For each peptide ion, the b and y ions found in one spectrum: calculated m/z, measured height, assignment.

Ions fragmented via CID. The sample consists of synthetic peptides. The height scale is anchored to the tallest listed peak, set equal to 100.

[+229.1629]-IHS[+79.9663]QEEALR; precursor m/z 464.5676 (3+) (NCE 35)
452.710 <100> (b_5++)
488.283 <87> (y_4+)
480.313 <77> (b_2+)
617.325 <59> (y_5+)
552.750 <50> (b_7++)
359.240 <43> (y_3+)
517.231 <31> (b_6++)
240.660 <30> (b_2++)
388.189 <30> (b_4++)
324.159 <21> (b_3++)
456.695 <21> (y_7++)
343.254 <15> (b_1+)
175.119 <14> (y_1+)
609.292 <13> (b_8++)
745.384 <13> (y_6+)
288.203 <12> (y_2+)
525.224 <8> (y_8++)
373.196 <5> (y_6++)
912.382 <3> (y_7+)
775.370 <2> (b_4+)

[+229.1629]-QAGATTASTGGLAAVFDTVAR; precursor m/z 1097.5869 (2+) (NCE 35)
1075.558 <100> (b_10+)
446.272 <87> (y_4+)
1364.717 <77> (y_14+)
1748.902 <66> (b_17+)
1836.945 <58> (y_20+)
1176.637 <54> (y_12+)
1536.802 <54> (y_16+)
1435.754 <53> (y_15+)
708.367 <51> (y_6+)
830.457 <49> (b_7+)
1387.738 <48> (b_14+)
878.473 <41> (y_8+)
1316.701 <41> (b_13+)
1637.849 <40> (y_17+)
557.324 <39> (b_4+)
917.489 <38> (b_8+)
949.510 <38> (y_9+)
1765.908 <38> (y_19+)
1277.685 <37> (y_13+)
358.229 <34> (b_1+)
759.420 <33> (b_6+)
1245.664 <30> (b_12+)
658.372 <28> (b_5+)
1486.806 <27> (b_15+)
429.266 <26> (b_2+)
486.287 <24> (b_3+)
561.299 <23> (y_5+)
807.436 <22> (y_7+)
1132.580 <20> (b_11+)
1018.537 <18> (b_9+)
1708.886 <18> (y_18+)
1633.875 <15> (b_16+)
1119.616 <13> (y_11+)
345.224 <10> (y_3+)
768.904 <7> (y_16++)
560.311 <6> (y_11++)
1062.594 <6> (y_10+)
1849.949 <6> (b_18+)
819.428 <4> (y_17++)
639.346 <3> (y_13++)
883.458 <3> (y_19++)
588.822 <2> (y_12++)
1949.018 <2> (b_19+)
718.381 <1> (y_15++)

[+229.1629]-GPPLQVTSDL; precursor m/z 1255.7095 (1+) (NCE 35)
1124.615 <100> (b_9+)
969.525 <62> (y_9+)
722.440 <41> (b_5+)
821.508 <34> (b_6+)
922.556 <19> (b_7+)
594.381 <13> (b_4+)
1009.588 <12> (b_8+)
872.472 <2> (y_8+)

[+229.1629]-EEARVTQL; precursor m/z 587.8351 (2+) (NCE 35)
488.255 <100> (b_2+)
687.415 <98> (y_6+)
522.288 <94> (b_7++)
358.200 <40> (b_4++)
359.213 <31> (b_1+)
816.457 <31> (y_7+)
458.258 <23> (b_6++)
559.292 <16> (b_3+)
460.277 <14> (y_4+)
344.211 <11> (y_6++)
407.735 <7> (b_5++)
361.208 <6> (y_3+)
260.160 <5> (y_2+)
616.378 <5> (y_5+)
715.394 <4> (b_4+)
408.732 <3> (y_7++)
814.462 <3> (b_5+)
915.510 <3> (b_6+)

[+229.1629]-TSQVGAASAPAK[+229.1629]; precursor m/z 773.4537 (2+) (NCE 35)
544.366 <100> (y_3+)
702.398 <65> (b_5+)
901.530 <58> (y_8+)
1002.542 <45> (b_9+)
546.308 <42> (b_3+)
645.377 <42> (b_4+)
844.473 <42> (b_7+)
376.276 <31> (y_1+)
615.403 <29> (y_4+)
931.505 <23> (b_8+)
1000.599 <18> (y_9+)
564.832 <12> (y_10++)
1215.689 <11> (y_11+)
1170.632 <9> (b_11+)
331.218 <8> (b_1+)
418.250 <8> (b_2+)
1128.657 <5> (y_10+)
447.313 <3> (y_2+)

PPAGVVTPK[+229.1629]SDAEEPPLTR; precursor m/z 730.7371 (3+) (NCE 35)
884.986 <100> (y_14++)
784.928 <87> (y_12++)
639.866 <80> (b_11++)
835.452 <71> (y_13++)
583.356 <68> (y_5+)
804.428 <66> (b_14++)
963.031 <49> (y_16++)
912.479 <48> (y_8+)
998.549 <46> (y_17++)
1047.076 <37> (y_18++)
712.399 <27> (y_6+)
1008.546 <20> (b_18++)
422.240 <13> (b_5+)
934.520 <12> (y_15++)
622.356 <11> (b_7+)
521.308 <10> (b_6+)
675.385 <9> (b_12++)
538.837 <7> (b_9++)
739.906 <6> (b_13++)
323.171 <5> (b_4+)
582.353 <5> (b_10++)
841.441 <5> (y_7+)
852.954 <5> (b_15++)
1114.537 <5> (y_10+)
266.150 <4> (b_3+)
486.303 <4> (y_4+)
557.772 <4> (y_10++)
719.409 <4> (b_8+)
514.256 <3> (y_9++)
958.022 <3> (b_17++)
1027.505 <3> (y_9+)
389.251 <2> (y_3+)
736.401 <2> (y_11++)
901.480 <2> (b_16++)
1568.848 <1> (y_12+)

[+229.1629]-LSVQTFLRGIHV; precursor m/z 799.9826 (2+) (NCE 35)
741.443 <100> (b_11++)
1256.711 <19> (y_11+)
343.254 <18> (b_1+)
672.914 <18> (b_10++)
1070.611 <13> (y_9+)
1344.820 <11> (b_10+)
587.861 <10> (b_8++)
657.413 <10> (b_4+)
942.552 <9> (y_8+)
430.286 <8> (b_2+)
616.372 <8> (b_9++)
529.355 <7> (b_3+)
1169.679 <7> (y_10+)
471.780 <6> (y_8++)
694.436 <6> (y_6+)
905.529 <6> (b_6+)
1018.613 <6> (b_7+)
581.352 <5> (y_5+)
758.461 <5> (b_5+)
841.504 <5> (y_7+)
1174.715 <4> (b_8+)
255.145 <3> (y_2+)
425.251 <3> (y_4+)
585.343 <3> (y_10++)
628.859 <3> (y_11++)